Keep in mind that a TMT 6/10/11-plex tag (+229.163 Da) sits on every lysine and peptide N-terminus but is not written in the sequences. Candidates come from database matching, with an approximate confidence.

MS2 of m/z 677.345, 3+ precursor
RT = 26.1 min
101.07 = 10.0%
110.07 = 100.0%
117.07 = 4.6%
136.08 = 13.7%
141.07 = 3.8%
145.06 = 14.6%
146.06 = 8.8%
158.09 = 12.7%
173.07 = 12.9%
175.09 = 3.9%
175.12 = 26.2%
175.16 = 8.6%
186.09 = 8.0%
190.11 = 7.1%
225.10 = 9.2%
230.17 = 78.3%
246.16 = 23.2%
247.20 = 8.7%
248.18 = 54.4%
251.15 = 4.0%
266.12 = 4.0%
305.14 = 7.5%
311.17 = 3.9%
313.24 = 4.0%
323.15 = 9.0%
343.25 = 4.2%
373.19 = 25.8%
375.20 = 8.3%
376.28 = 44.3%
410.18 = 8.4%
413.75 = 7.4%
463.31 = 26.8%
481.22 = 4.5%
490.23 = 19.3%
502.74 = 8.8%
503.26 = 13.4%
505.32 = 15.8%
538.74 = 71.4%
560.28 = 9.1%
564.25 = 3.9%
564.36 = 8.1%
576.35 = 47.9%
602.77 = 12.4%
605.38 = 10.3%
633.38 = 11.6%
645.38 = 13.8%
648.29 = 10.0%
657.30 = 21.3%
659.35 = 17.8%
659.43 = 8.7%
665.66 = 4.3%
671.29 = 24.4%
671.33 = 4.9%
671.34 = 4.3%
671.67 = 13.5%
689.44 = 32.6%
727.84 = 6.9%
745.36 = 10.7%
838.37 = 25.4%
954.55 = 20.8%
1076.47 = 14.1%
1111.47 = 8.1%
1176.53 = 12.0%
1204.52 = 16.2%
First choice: DREDESN[+0.9840]GAHLAEK (confident)
PTMs: deamidation on N7; Calculated mass: 2029.0118 Da; Cleavages seen: 9 of 13; Protein match: COPI associated protein (PF3D7_1409400, Q8IM01); Protein positions: 13-26; Residues whose order the peaks leave open: D1-R2, E3-D4, E5-S6, G8-A9
Peak identities: [(110.07, "immonium H"), (230.17, "whole tag"), (251.15, "b2^2"), (266.12, "internal-GAH"), (373.19, "b4^2"), (376.28, "y1"), (413.75, "y5^2"), (481.22, "b6^2"), (505.32, "y2"), (538.74, "b7^2"), (576.35, "y3"), (602.77, "b9^2"), (671.29, "b10^2"), (671.34, "precursor-18^3"), (671.67, "precursor-17^3"), (689.44, "y4"), (727.84, "b11^2"), (745.36, "b4"), (954.55, "y7"), (1076.47, "b7"), (1176.53, "a9"), (1204.52, "b9")]

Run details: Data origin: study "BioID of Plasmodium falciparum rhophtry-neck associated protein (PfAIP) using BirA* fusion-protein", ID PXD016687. The sample originates from Plasmodium falciparum. The study characterises the rhoptry protein ARO and its interacting protein AIP in Plasmodium falciparum and their role in red blood cell invasion. Proximity biotinylation (DiQ-BioID) was used: parasites expressing PfAIP-2xFKBP-GFP and a mCherry-FRB-BirA* ligase were split into rapalog-treated and untreated cultures, biotinylated proteins were enriched and compared by TMT labelling. The protease used was trypsin.